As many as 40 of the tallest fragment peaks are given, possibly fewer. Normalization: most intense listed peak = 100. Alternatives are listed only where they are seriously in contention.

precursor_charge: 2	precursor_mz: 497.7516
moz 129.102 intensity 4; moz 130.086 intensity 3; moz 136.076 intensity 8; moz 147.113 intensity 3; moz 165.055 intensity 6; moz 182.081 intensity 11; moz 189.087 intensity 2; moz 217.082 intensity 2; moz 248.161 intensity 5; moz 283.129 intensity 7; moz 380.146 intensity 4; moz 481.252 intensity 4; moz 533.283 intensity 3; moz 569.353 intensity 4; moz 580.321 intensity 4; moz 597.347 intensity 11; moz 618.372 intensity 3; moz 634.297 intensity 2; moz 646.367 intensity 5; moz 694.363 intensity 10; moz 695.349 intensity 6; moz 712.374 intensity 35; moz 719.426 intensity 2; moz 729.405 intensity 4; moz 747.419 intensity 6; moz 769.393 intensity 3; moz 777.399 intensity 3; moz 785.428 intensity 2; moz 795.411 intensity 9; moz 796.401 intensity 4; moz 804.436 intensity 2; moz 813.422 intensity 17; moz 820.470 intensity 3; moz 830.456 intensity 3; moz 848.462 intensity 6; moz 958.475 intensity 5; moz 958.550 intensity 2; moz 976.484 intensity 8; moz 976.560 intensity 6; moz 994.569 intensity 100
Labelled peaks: 136.076 = imm(Y), 182.081 = y1, 189.087 = DT-CO internal, 217.082 = DT internal, 283.129 = y2, 380.146 = y3-H2O, 481.252 = b5-NH3, 569.353 = a6, 580.321 = b6-NH3, 597.347 = b6, 694.363 = b7-H2O, 695.349 = b7-NH3, 712.374 = b7, 785.428 = a8, 796.401 = b8-NH3, 813.422 = b8
Peptide candidates:
* QARAAVDTY | 0.99
Mods: none; Calculated monoisotopic mass: 993.4880 Da; Precursor mass error: +0.7 ppm; Matched intensity: 40%; Bonds covered: 3 of 8; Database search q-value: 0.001; Protein match: HLA class II histocompatibility antigen, DRB1 beta chain (HLA-DRB1, P01911); Neutral mass: 993.489 Da; Residues whose order the peaks leave open: Q1-V6
Another precursor seems to contribute: RVYGGLTTK (2+), giving 147.113 = y1, 248.161 = y2, 533.283 = b5, 646.367 = b6, 747.419 = b7, 848.462 = b8

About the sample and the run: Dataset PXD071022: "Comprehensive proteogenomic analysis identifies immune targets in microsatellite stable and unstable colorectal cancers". Organism of origin: Homo sapiens. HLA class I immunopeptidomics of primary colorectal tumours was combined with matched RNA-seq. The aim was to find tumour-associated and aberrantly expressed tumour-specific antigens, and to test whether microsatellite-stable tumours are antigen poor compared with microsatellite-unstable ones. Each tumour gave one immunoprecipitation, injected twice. Recorded for this sample: material: primary tumor tissue (sigmoid colon); clinical group: colon adenocarcinoma; extract: HLA class I peptides (W6/32 immunoprecipitation). These are peptides measured without any protease digest. The instrument was Orbitrap Ascend.